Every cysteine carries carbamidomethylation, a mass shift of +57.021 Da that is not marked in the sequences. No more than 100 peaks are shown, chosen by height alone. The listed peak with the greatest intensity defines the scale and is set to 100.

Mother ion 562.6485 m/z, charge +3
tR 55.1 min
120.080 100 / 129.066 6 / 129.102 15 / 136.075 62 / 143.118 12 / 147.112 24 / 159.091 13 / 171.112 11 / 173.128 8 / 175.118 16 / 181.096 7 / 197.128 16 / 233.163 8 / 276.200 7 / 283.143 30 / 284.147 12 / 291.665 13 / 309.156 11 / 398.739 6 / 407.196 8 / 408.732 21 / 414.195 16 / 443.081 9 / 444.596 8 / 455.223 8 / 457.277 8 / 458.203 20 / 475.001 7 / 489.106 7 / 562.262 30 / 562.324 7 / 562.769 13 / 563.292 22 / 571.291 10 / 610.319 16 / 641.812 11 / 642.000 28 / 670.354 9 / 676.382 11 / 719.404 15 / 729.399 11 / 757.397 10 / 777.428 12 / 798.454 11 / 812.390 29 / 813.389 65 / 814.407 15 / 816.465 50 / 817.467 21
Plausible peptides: {"LGDQPVFLPTQMLVK": "99%"}
Modified residues: none; Chemical formula: C78H128N18O21S; Calculated monoisotopic mass: 1684.9222 Da; Intensity explained: 42%; Cleavages seen: 7 of 14; Neutral mass: 1684.924 Da; Order not shown by the fragments: L1-G2, D3-Q4, P5-V6, T10-V14
Annotated peaks:
m/z 120.080: imm. F
m/z 129.102: y1-H2O
m/z 143.118: a2
m/z 147.112: y1
m/z 171.112: b2
m/z 408.732: y7²⁺
m/z 414.195: b4
m/z 457.277: int(PVFL)
m/z 458.203: int(PTQM)
m/z 571.291: int(PTQML)
m/z 610.319: b6
m/z 670.354: int(PTQMLV)
m/z 719.404: y6
m/z 757.397: b7
m/z 798.454: y7-H2O
m/z 816.465: y7
m/z 817.467: y7 M+1

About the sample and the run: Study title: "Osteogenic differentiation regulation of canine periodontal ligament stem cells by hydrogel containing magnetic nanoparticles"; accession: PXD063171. The sample derives from Canis lupus lupus. Experimental condition: material: periodontal ligament stem cells. Digestion enzyme: trypsin. The spectra were recorded on Q Exactive.